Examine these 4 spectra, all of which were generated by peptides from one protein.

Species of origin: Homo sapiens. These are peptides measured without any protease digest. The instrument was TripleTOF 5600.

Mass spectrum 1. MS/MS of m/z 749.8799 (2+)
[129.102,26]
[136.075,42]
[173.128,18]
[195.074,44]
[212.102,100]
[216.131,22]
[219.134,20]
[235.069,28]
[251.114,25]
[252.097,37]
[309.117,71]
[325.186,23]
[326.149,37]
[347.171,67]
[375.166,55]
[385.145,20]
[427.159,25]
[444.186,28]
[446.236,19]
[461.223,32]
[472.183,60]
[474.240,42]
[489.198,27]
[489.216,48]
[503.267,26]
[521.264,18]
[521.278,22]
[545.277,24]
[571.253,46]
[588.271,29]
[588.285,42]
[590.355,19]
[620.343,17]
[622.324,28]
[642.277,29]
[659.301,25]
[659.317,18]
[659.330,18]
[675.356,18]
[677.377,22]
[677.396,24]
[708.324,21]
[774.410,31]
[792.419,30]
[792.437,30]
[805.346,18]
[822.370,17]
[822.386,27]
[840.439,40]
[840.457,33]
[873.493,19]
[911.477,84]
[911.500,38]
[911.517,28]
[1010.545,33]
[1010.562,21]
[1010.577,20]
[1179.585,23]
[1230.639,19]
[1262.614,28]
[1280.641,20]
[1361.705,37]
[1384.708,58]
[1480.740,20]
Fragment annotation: 219.134 (y_2 +VT), 590.355 (y_6), 677.377 (y_7 +S), 840.439 (y_8 +Y), 911.477 (y_9 +A), 1010.545 (y_10 +V), 1230.639 (y_12 +GY), 1384.708 (y_14 +PG), 212.102 (b_2 +NP), 326.149 (b_4 +GG), 489.216 (b_5 +Y), 588.271 (b_6 +V), 659.317 (b_7 +A), 822.386 (b_8 +Y), 1179.585 (b_12), 1280.641 (b_13 +T), 195.074 (b_2-NH3), 251.114 (b_3-H2O), 252.097 (b_3-NH3), 309.117 (b_4-NH3), 472.183 (b_5-NH3), 571.253 (b_6-NH3), 642.277 (b_7-NH3), 805.346 (b_8-NH3), 1262.614 (b_13-H2O), 1361.705 (b_14-H2O), 375.166 (int. PGGY), 136.075 (immonium Y)
Call: NPGGYVAYSKAATVT
Reliability: 0.99

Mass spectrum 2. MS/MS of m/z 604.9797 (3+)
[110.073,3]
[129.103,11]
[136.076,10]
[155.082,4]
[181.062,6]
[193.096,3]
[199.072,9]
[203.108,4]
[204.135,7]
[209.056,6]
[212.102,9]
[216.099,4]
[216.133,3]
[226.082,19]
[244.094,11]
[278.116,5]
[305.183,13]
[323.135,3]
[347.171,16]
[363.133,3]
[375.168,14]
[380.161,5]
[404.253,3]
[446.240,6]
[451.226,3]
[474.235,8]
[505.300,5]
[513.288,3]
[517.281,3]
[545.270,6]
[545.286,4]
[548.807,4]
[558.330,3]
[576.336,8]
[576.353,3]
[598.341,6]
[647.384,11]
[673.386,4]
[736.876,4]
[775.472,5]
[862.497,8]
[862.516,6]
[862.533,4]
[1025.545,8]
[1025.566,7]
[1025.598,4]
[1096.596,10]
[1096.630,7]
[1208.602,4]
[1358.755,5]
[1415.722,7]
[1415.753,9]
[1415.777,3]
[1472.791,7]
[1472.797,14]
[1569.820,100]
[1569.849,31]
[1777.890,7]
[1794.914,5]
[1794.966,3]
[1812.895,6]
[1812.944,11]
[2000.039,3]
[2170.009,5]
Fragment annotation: 204.135 (y_2 +GK), 305.183 (y_3 +T), 404.253 (y_4 +V), 505.300 (y_5 +T), 576.336 (y_6 +A), 647.384 (y_7 +A), 775.472 (y_8 +K), 862.497 (y_9 +S), 1025.566 (y_10 +Y), 513.288 (y_10++), 1096.596 (y_11 +A), 548.807 (y_11++), 598.341 (y_12++ +V), 1358.755 (y_13 +Y), 1415.753 (y_14 +G), 1472.791 (y_15 +G), 1569.820 (y_16 +P), 244.094 (b_2 +EN), 129.103 (y_1-H2O), 558.330 (y_6-H2O), 226.082 (b_2-H2O), 323.135 (b_3-H2O), 380.161 (b_4-H2O), 216.099 (a_2), 155.082 (int. PG), 212.102 (int. NP), 216.133 (int. SK), 278.116 (int. GGY), 375.168 (int. PGGY), 474.235 (int. PGGYV), 545.270 (int. PGGYVA), 136.076 (immonium Y)
Call: ENPGGYVAYSKAATVTGK
Reliability: 0.99

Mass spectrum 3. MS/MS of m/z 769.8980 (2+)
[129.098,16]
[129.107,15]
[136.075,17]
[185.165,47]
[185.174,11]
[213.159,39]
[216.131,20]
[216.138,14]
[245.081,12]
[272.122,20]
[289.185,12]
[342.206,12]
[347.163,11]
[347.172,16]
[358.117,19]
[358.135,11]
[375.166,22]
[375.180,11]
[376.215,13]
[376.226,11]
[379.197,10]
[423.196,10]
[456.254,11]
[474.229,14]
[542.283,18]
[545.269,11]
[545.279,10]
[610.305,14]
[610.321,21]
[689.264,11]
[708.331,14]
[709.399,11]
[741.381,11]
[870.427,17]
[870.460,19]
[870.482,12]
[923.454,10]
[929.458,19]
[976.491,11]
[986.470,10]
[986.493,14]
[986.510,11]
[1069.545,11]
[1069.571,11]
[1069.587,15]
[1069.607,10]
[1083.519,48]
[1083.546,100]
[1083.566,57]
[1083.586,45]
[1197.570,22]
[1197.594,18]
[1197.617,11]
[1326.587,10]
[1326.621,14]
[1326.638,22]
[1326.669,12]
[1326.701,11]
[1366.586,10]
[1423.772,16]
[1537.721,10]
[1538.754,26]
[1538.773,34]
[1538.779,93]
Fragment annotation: 289.185 (y_3 +KAA), 376.215 (y_4 +S), 709.399 (y_7 +VAY), 986.493 (y_10 +GGY), 1083.546 (y_11 +P), 542.283 (y_11++), 1197.594 (y_12 +N), 1326.638 (y_13 +E), 213.159 (b_2 +LV), 342.206 (b_3 +E), 456.254 (b_4 +N), 610.321 (b_6 +PG), 929.458 (b_9 +GYV), 185.165 (a_2), 1538.779 (p), 375.166 (int. PGGY), 379.197 (int. YSK), 545.269 (int. PGGYVA), 136.075 (immonium Y)
Call: LVENPGGYVAYSKAA
Reliability: 0.99

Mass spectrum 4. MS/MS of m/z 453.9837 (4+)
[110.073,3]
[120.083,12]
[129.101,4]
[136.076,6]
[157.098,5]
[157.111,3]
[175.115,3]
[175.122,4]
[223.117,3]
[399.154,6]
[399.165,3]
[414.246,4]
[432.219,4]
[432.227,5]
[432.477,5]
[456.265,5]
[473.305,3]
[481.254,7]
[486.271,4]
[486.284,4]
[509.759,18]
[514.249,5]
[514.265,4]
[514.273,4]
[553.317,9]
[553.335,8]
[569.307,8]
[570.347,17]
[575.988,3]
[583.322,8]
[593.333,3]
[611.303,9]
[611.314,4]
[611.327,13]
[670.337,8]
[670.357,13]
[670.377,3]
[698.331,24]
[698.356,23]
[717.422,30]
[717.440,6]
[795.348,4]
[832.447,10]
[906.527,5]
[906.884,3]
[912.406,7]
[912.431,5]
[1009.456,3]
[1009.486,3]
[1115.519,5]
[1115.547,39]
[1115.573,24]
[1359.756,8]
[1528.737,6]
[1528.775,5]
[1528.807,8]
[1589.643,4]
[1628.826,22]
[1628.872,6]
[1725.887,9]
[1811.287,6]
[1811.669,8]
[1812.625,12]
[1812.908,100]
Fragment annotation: 175.122 (y_1 +R), 473.305 (y_4 +AAR), 570.347 (y_5 +P), 717.422 (y_6 +F), 832.447 (y_7 +D), 481.254 (y_8++ +E), 509.759 (y_9++ +G), 1115.547 (y_10 +P), 1628.826 (y_14), 1725.887 (y_15 +P), 432.227 (y_15++++), 569.307 (b_5), 698.356 (b_6 +E), 157.111 (y_1-H2O), 456.265 (y_4-NH3), 553.317 (y_5-NH3), 157.098 (a_2), 670.357 (a_6), 1812.908 (p), 399.154 (int. PGED), 514.265 (int. VREE), 120.083 (immonium F), 432.477 (y_15++++ isotope)
Call: SPVREEPGEDFPAARR
Reliability: 0.99

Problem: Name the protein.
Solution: Transferrin receptor protein 1 (TFRC, P02786).

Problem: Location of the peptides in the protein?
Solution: SPVREEPGEDFPAARR (106-121), LVENPGGYVAYSKAA (212-226), ENPGGYVAYSKAATVTGK (214-231), NPGGYVAYSKAATVT (215-229).

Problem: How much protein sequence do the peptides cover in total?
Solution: Out of 760 residues, 36; that is 5%.